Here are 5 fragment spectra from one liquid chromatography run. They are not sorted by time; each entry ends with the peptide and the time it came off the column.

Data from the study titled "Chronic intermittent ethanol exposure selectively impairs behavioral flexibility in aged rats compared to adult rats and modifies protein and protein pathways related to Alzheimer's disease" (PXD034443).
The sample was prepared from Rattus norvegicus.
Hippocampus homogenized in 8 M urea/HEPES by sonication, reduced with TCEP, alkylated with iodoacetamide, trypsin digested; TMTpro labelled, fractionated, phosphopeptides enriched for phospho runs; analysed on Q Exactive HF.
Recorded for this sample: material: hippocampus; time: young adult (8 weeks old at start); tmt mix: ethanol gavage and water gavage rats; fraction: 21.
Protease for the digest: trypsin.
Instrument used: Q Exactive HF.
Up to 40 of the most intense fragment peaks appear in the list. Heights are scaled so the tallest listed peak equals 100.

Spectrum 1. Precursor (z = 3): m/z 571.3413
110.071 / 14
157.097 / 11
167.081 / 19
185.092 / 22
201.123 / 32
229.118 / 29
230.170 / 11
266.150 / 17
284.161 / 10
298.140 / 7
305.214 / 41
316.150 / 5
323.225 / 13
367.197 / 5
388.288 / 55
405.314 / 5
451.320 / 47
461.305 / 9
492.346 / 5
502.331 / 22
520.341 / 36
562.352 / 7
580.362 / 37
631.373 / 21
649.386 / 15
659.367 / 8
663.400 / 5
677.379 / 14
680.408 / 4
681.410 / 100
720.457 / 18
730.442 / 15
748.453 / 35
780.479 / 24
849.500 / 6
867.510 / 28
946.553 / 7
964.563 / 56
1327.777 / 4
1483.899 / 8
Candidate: VESK(+304.21)PSVTEK(+304.21)
How sure: 99%
Interpreted peaks:
- y3, 681.410
- y6, 964.563
- y1, 451.320
- whole tag, 305.214
- y2, 580.362
- internal-SK(+304.21), 520.341
- b4, 748.453
- a2, 201.123
- b2, 229.118
- y5, 867.510
- y4, 780.479
- internal-PS, 185.092
- internal-SK(+304.21)-H2O, 502.331
- internal-ESK(+304.21)-H2O, 631.373
- internal-PS-H2O, 167.081
- a4, 720.457
- internal-PSV-H2O, 266.150
- internal-ESK(+304.21), 649.386
- b4-H2O, 730.442
- internal-PS-CO, 157.097
- internal-PSV, 284.161
- y8, 1483.899
- y2-H2O, 562.352
- b3-H2O, 298.140
- y6-H2O, 946.553
- y5-H2O, 849.500
- b3, 316.150
- internal-SK(+304.21)-CO, 492.346
- y3-H2O, 663.400
Recorded at 31.6 min

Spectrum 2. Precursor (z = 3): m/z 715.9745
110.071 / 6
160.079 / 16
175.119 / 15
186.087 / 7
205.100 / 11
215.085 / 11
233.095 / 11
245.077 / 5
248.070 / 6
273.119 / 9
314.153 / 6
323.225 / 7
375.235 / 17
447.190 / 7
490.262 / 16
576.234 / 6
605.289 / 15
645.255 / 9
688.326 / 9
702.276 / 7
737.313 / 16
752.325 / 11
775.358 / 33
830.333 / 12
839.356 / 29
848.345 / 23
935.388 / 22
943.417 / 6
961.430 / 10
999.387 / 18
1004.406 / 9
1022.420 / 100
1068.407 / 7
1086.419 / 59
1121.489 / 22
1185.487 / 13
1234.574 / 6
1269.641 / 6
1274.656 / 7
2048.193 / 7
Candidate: MTVDESGQLVSC(+57.02)SM(+15.99)DDTVR
How sure: 99%
Interpreted peaks:
- y9-CH4SO, 1022.420
- y9, 1086.419
- y7-CH4SO, 775.358
- y7, 839.356
- b8, 848.345
- y8-CH4SO, 935.388
- y10-CH4SO, 1121.489
- y8, 999.387
- y3, 375.235
- y4, 490.262
- y5, 605.289
- y1, 175.119
- y10, 1185.487
- b8-H2O, 830.333
- b2, 233.095
- a2, 205.100
- y6, 752.325
- b2-H2O, 215.085
- b9, 961.430
- y6-CH4SO, 688.326
- b6-H2O, 645.255
- internal-SGQ, 273.119
- b7-H2O, 702.276
- y9-H2O, 1068.407
- internal-GQ, 186.087
- b4, 447.190
- b3-H2O, 314.153
- b5, 576.234
- y11-CH4SO, 1234.574
- internal-SC(+57.02), 248.070
- b9-H2O, 943.417
- internal-DE, 245.077
Recorded at 47.1 min

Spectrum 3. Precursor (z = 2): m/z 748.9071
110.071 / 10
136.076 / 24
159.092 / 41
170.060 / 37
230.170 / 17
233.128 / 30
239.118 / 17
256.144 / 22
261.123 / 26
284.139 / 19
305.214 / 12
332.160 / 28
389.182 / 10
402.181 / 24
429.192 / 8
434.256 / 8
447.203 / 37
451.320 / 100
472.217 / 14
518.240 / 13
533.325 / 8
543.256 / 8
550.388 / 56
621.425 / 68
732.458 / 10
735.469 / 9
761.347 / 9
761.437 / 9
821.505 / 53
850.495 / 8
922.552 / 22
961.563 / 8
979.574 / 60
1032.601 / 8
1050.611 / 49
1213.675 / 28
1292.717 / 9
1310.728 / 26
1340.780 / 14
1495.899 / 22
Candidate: WPYAGTAEAVK(+304.21)
How sure: 99%
Interpreted peaks:
- y1, 451.320
- y3, 621.425
- y7, 979.574
- y2, 550.388
- y5, 821.505
- y8, 1050.611
- imm(W), 159.092
- b3, 447.203
- internal-PY-CO, 233.128
- y9, 1213.675
- internal-PYA, 332.160
- internal-PY, 261.123
- y10, 1310.728
- imm(Y), 136.076
- y6, 922.552
- a2, 256.144
- b2, 284.139
- b4, 518.240
- whole tag, 305.214
- y4-H2O, 732.458
- internal-PYAG, 389.182
- y10-H2O, 1292.717
- y7-H2O, 961.563
- y8-H2O, 1032.601
- b3-H2O, 429.192
Recorded at 53.7 min

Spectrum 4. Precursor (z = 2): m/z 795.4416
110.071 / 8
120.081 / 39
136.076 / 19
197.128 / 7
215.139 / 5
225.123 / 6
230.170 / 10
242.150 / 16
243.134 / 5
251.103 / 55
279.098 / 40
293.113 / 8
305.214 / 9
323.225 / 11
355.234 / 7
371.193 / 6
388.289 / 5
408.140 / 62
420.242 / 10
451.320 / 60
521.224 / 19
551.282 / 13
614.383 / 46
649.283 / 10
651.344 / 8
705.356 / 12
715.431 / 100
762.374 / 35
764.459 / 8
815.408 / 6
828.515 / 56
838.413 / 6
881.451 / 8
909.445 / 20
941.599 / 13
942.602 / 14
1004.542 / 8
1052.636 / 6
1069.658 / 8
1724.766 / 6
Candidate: DYELQLITYK(+304.21)
How sure: 99%
Interpreted peaks:
- y3, 715.431
- b3, 408.140
- y1, 451.320
- y4, 828.515
- a2, 251.103
- y2, 614.383
- b2, 279.098
- b6, 762.374
- b4, 521.224
- imm(Y), 136.076
- internal-LQ, 242.150
- y5 isotope, 942.602
- y5, 941.599
- b5, 649.283
- whole tag, 305.214
- internal-YE, 293.113
- y6, 1069.658
- internal-IT-H2O, 197.128
- internal-LQL, 355.234
- internal-ELQ, 371.193
- internal-EL-H2O, 225.123
- y6-NH3, 1052.636
- internal-IT, 215.139
- internal-EL, 243.134
Recorded at 81.9 min

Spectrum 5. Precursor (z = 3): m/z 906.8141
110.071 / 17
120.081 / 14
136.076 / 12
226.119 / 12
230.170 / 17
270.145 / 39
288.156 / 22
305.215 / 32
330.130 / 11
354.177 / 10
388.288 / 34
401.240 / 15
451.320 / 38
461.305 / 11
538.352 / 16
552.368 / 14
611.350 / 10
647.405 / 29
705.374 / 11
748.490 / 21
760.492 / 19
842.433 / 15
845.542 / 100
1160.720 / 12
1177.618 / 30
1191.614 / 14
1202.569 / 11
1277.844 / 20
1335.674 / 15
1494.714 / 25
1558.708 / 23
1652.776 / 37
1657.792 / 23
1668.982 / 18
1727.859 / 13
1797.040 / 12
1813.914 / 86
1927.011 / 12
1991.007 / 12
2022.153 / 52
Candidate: DDVFGYPQQFEDK(+304.21)PPLSK(+304.21)
How sure: 99%
Interpreted peaks:
- y5, 845.542
- y12, 2022.153
- y1, 451.320
- whole tag, 305.215
- y4, 748.490
- y6, 1277.844
- y9, 1668.982
- y2, 538.352
- imm(F), 120.081
- imm(Y), 136.076
- y10, 1797.040
- b3, 330.130
- internal-PQQ, 354.177
Recorded at 75.6 min